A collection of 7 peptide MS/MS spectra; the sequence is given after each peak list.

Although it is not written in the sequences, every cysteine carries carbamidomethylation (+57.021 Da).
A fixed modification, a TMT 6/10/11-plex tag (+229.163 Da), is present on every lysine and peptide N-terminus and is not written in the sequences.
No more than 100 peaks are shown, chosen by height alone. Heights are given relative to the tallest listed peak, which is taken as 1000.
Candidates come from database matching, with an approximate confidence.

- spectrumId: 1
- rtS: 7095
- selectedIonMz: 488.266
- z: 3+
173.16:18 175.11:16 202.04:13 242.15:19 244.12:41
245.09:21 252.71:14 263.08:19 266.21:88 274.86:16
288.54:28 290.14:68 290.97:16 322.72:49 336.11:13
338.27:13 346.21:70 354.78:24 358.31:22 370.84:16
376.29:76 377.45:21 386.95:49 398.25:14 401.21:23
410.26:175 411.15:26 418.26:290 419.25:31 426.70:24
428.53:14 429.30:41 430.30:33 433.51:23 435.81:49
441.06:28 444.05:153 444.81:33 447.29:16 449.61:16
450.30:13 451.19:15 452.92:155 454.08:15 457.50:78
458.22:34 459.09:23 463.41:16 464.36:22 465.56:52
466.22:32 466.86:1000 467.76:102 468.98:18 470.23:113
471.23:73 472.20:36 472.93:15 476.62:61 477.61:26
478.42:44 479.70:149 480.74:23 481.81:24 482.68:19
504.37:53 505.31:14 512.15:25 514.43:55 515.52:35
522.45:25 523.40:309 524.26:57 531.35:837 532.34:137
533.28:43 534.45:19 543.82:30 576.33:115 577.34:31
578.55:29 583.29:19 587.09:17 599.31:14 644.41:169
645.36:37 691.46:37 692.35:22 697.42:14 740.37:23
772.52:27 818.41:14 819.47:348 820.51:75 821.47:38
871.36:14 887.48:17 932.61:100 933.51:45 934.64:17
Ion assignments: 266.21: y4++; 290.14: y2; 322.72: y5++; 358.31: b1; 386.95: y6++; 410.26: b5++; 418.26: y3; 419.25: y3 13C; 429.30: b2; 444.05: y7++; 466.86: b6++; 523.40: b7++; 531.35: y4; 532.34: y4 13C; 576.33: b3; 577.34: b3 13C; 644.41: y5; 645.36: y5 13C; 691.46: b4; 772.52: y6; 819.47: b5; 820.51: b5 13C; 932.61: b6; 933.51: b6 13C
Peptide call: QAFDQILQDR (99%)
Molecular formula: C61[13C]4H104N17[15N]O20
Calculated mass: 1461.7779 Da
Share of listed intensity explained: 63%
Organism: Homo sapiens

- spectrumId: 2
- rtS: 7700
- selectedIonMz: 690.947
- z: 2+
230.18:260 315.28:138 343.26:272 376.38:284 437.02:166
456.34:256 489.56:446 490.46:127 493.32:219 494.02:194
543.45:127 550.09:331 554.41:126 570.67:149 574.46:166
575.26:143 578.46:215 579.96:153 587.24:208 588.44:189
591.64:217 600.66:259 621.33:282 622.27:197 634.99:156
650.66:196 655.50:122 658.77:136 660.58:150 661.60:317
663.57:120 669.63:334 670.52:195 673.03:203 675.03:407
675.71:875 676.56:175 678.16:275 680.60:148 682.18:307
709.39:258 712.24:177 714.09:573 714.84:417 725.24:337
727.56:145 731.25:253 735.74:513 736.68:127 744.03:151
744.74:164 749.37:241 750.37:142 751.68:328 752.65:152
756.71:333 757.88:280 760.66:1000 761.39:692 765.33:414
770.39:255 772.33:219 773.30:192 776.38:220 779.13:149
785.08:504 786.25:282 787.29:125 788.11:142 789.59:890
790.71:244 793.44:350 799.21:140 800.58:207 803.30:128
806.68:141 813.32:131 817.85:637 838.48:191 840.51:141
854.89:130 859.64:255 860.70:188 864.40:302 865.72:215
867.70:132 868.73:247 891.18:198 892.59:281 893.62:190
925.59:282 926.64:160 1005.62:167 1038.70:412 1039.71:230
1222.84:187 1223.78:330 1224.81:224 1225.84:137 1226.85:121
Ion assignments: 315.28: a1; 343.26: b1; 376.38: y1; 456.34: b2; 489.56: y2; 490.46: y2 13C; 543.45: b3; 682.18: precursor-H2O++; 751.68: y4; 752.65: y4 13C; 793.44: b5; 838.48: y5; 892.59: b6; 893.62: b6 13C; 925.59: y6; 926.64: y6 13C; 1005.62: b7; 1038.70: y7; 1039.71: y7 13C
Peptide call: ILSSYVLK (90%)
Molecular formula: C60[13C]8H115N11[15N]2O16
Calculated mass: 1379.8794 Da
Share of listed intensity explained: 18%
Organism: Homo sapiens

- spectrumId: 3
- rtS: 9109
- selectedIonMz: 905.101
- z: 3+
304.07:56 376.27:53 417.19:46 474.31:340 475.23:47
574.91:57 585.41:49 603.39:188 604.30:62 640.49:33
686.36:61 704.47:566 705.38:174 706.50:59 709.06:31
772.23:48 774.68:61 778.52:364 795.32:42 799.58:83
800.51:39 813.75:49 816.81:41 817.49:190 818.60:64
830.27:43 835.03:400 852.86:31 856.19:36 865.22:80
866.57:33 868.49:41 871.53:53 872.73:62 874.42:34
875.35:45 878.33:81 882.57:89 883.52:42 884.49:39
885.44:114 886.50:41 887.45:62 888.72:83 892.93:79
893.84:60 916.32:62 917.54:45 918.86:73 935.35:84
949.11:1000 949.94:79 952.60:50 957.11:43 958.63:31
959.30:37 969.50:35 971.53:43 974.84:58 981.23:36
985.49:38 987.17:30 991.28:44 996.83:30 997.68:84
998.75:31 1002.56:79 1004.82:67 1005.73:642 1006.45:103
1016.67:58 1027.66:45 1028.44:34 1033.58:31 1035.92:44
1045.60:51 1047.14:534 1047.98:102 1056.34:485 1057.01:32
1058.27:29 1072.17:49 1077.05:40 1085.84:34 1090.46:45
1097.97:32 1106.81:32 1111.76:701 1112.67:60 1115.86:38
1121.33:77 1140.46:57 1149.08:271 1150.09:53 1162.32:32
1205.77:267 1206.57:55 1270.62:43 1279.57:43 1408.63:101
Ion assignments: 417.19: y3; 474.31: y4; 475.23: y4 13C; 603.39: y5; 604.30: y5 13C; 686.36: y6-H2O; 704.47: y6; 705.38: y6 13C; 778.52: b11++; 817.49: y7; 818.60: y7 13C; 835.03: b12++; 871.53: b6; 949.11: b14++; 985.49: b7; 1005.73: b15++; 1045.60: y9; 1047.14: b16-H2O++; 1056.34: b16++; 1111.76: b17-H2O++; 1149.08: b18++; 1205.77: b19++; 1279.57: b9; 1408.63: b10
Peptide call: NPEGDENYMEFLEVLTEGLER (99%)
Molecular formula: C115[13C]4H182N27[15N]O42S
Calculated mass: 2712.2792 Da
Share of listed intensity explained: 63%
Organism: Homo sapiens

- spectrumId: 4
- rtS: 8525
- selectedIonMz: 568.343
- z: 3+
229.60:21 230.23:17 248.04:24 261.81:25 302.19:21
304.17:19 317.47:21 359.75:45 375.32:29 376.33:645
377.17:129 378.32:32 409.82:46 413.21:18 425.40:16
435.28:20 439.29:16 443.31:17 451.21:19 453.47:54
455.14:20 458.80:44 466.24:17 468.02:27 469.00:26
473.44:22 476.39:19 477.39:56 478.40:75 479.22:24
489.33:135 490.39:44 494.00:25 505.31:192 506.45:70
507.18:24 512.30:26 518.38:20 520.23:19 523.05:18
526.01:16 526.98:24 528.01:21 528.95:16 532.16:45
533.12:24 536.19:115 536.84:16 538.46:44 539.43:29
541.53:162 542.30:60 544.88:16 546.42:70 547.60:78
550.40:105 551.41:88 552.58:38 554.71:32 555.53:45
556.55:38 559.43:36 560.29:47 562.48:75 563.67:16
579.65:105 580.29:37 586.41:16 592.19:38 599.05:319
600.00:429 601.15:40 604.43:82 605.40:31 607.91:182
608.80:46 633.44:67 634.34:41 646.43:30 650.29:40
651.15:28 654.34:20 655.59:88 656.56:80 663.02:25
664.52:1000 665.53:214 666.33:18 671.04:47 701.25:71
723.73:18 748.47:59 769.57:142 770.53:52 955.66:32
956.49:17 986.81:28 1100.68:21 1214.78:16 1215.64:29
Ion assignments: 376.33: y1; 377.17: y1 13C; 478.40: b6++; 489.33: y2; 490.39: y2 13C; 536.19: b7++; 546.42: y3; 579.65: b8++; 599.05: b9-H2O++; 607.91: b9++; 633.44: y4; 655.59: b10-H2O++; 664.52: b10++; 748.47: y5; 769.57: b5; 770.53: b5 13C; 955.66: b6; 956.49: b6 13C
Peptide call: LIAELWDSGIK (99%)
Molecular formula: C74[13C]8H133N15[15N]2O21
Calculated mass: 1702.0071 Da
Share of listed intensity explained: 47%
Organism: Homo sapiens

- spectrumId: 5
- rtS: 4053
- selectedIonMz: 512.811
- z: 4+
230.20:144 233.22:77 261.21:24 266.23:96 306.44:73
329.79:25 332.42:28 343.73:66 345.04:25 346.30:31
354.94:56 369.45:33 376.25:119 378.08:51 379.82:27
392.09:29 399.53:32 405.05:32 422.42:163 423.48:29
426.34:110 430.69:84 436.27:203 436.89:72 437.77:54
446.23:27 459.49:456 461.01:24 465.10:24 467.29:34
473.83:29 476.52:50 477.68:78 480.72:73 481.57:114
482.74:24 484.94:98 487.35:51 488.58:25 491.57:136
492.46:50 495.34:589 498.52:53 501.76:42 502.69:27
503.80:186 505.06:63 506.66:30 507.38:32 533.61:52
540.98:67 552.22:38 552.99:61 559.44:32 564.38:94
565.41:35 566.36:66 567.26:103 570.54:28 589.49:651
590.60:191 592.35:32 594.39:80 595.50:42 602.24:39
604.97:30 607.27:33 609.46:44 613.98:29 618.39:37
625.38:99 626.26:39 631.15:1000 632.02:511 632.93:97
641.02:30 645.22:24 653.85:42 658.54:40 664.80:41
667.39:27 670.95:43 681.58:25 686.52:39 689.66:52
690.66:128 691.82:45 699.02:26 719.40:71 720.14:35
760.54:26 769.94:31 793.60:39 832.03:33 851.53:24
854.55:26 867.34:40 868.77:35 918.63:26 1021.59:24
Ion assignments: 376.25: y1; 436.27: b5++; 459.49: y4++; 484.94: b6++; 589.49: y6++
Peptide call: RPQPYPYPSKK (99%)
Molecular formula: C88[13C]12H157N20[15N]3O22
Calculated mass: 2047.2187 Da
Share of listed intensity explained: 18%
Organism: Homo sapiens

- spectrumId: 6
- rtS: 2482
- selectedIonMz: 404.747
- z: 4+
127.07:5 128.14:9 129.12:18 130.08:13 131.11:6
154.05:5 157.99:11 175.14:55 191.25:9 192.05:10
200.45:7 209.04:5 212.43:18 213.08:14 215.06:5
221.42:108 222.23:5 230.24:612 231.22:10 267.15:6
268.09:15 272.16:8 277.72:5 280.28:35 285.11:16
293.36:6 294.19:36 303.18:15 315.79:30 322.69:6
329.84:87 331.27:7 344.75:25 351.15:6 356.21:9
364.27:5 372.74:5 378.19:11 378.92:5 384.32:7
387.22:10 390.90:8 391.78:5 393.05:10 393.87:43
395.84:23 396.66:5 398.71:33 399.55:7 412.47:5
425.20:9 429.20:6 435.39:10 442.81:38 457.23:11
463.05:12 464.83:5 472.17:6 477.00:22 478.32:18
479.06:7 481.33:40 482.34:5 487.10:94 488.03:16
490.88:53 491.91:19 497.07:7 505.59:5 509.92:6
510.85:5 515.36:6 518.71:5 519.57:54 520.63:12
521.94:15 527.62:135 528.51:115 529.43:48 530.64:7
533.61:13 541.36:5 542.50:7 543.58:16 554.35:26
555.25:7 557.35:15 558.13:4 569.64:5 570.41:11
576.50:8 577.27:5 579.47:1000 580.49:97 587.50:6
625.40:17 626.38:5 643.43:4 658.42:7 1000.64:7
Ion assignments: 175.14: y1; 221.42: y5+++; 230.24: y3++; 294.19: b1++; 344.75: b2++; 442.81: b4++; 579.47: b7++
Peptide call: KTPVASDQRR (98%)
Molecular formula: C63[13C]8H124N20[15N]2O20
Calculated mass: 1614.9571 Da
Share of listed intensity explained: 54%
Organism: Homo sapiens

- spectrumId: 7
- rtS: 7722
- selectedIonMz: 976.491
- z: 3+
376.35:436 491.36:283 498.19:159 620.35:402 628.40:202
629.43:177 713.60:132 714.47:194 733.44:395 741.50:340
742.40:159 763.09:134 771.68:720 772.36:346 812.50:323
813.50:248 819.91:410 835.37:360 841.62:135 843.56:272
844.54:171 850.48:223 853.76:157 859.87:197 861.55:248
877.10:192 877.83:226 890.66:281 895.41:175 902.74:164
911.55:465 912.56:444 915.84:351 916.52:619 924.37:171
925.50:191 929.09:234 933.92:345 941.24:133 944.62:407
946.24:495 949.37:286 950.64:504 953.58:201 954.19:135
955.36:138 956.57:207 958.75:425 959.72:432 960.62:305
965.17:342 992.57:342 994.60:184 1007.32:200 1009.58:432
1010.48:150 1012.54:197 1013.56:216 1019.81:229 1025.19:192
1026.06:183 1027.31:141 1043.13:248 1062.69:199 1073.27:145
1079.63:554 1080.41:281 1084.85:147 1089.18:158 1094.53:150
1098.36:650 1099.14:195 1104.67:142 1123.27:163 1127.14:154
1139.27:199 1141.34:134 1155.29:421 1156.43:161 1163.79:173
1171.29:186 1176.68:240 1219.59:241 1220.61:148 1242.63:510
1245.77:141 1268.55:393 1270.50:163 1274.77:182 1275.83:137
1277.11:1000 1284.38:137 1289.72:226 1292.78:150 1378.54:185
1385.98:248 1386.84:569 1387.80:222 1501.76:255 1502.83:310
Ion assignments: 376.35: y1; 491.36: y2; 620.35: y3; 628.40: b4; 733.44: y4; 741.50: b5; 742.40: b5 13C; 771.68: b12++; 812.50: b6; 819.91: y12++; 843.56: b14++ or y5-H2O; 861.55: y5; 877.10: y13++; 911.55: b7; 958.75: y14++; 992.57: y6; 994.60: b8-H2O; 1012.54: b8; 1025.19: b17-H2O++; 1079.63: y7; 1089.18: b18-H2O++; 1098.36: b18++; 1242.63: y8; 1289.72: b10; 1292.78: y21++; 1386.84: y10; 1387.80: y10 13C; 1501.76: y11
Peptide call: NNVAIAVTYNHDGSYSMQIEDK (99%)
Molecular formula: C121[13C]8H201N31[15N]2O42S
Calculated mass: 2926.4537 Da
Share of listed intensity explained: 35%
Organism: Homo sapiens

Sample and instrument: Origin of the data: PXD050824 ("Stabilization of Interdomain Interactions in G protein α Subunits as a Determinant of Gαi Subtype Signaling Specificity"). Species of origin: Homo sapiens. Proteolysis: trypsin. Spectra from Orbitrap Fusion, fragmentation method CID. Fragment m/z values are accurate only to about 0.5.